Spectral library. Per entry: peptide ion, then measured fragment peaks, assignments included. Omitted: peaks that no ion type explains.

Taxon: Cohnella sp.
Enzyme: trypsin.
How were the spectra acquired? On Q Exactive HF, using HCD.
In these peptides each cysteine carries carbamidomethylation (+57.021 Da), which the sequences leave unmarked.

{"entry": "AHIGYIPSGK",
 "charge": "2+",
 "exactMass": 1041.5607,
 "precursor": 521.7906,
 "msms": [[209.104, 1000, "b2"], [388.220, 676, "y4"], [129.103, 389, "y1-H2O"], [110.072, 289, "immonium H"], [834.476, 277, "y8"], [721.389, 253, "y7"], [322.188, 242, "b3"], [147.113, 242, "y1"], [136.076, 221, "immonium Y"], [181.110, 168, "a2"], [334.177, 136, "int. IGY"], [130.087, 135, "y1-NH3"], [204.135, 129, "y2"]]}
Certainty: 99%

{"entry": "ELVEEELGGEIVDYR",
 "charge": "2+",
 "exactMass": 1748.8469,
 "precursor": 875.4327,
 "msms": [[908.447, 1000, "y8"], [338.183, 615, "y2"], [243.134, 584, "b2"], [1021.531, 455, "y9"], [215.140, 385, "a2"], [851.430, 296, "y7"], [175.120, 268, "y1"], [1150.573, 262, "y10"], [1279.624, 246, "y11"], [136.076, 245, "immonium Y"], [1408.669, 228, "y12"], [453.210, 209, "y3"], [102.056, 194, "a1"], [388.138, 181, "int. EEE"], [259.092, 181, "int. EE"], [229.119, 176, "int. VE"], [324.193, 173, "b3-H2O"], [600.289, 167, "b5"], [866.416, 155, "p-H2O²⁺"], [342.205, 149, "b3"], [665.364, 140, "y5"], [729.329, 135, "b6"], [552.281, 132, "y4"], [358.162, 128, "int. VEE"], [225.125, 113, "b2-H2O"], [471.244, 109, "b4"]]}
Certainty: 99%

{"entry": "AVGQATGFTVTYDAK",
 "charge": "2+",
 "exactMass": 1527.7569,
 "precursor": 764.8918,
 "msms": [[1102.559, 1000, "y10"], [171.113, 968, "b2"], [143.118, 945, "a2"], [1001.501, 715, "y9"], [147.113, 702, "y1"], [1173.578, 689, "y11"], [129.103, 671, "y1-H2O"], [186.089, 520, "int. GQ"], [597.289, 514, "y5"], [136.076, 424, "immonium Y"], [756.380, 410, "p-NH3²⁺"], [797.409, 385, "y7"], [755.884, 384, "p-H2O²⁺"], [218.150, 359, "y2"], [120.082, 337, "immonium F"], [101.071, 321, "immonium Q"], [130.087, 316, "y1-NH3"], [1358.661, 289, "y13"], [333.179, 244, "y3"], [944.469, 240, "y8"]]}
Certainty: 99%

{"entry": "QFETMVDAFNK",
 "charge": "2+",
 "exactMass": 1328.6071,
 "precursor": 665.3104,
 "msms": [[656.306, 1000, "p-H2O²⁺"], [594.289, 638, "y5"], [693.358, 636, "y6"], [231.115, 603, "int. MV"], [129.103, 544, "y1-H2O"], [925.446, 504, "y8"], [248.139, 494, "a2"], [120.081, 488, "immonium F"], [261.155, 431, "y2"], [147.113, 423, "y1"], [489.198, 385, "b4-NH3"], [1054.490, 376, "y9"], [479.261, 371, "y4"], [824.396, 369, "y7"], [259.108, 323, "b2-NH3"], [102.056, 311, "immonium E"], [101.071, 264, "a1"], [130.086, 248, "y1-NH3"], [408.225, 217, "y3"], [388.149, 212, "b3-NH3"], [276.135, 197, "b2"], [258.126, 194, "b2-H2O"], [833.356, 156, "b7-H2O"], [244.128, 141, "y2-NH3"]]}
Certainty: 99%

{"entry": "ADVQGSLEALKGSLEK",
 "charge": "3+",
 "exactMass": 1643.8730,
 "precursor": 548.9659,
 "msms": [[616.349, 1000, "y12²⁺"], [671.865, 741, "y13-NH3²⁺"], [129.102, 455, "y1-H2O"], [680.379, 378, "y13²⁺"], [147.113, 363, "y1"], [187.072, 323, "b2"], [228.135, 265, "int. VQ"], [671.375, 242, "y13-H2O²⁺"], [101.072, 236, "immonium Q"], [533.292, 231, "y5"], [102.055, 194, "immonium E"], [130.086, 183, "y1-NH3"], [159.077, 174, "a2"], [258.145, 157, "a3"], [974.545, 157, "y9"], [729.912, 148, "y14²⁺"], [661.386, 147, "y6"], [845.504, 140, "y8"], [787.423, 119, "y15²⁺"], [173.129, 117, "int. SL-CO"], [201.124, 116, "int. SL"], [286.140, 116, "b3"]]}
Certainty: 99%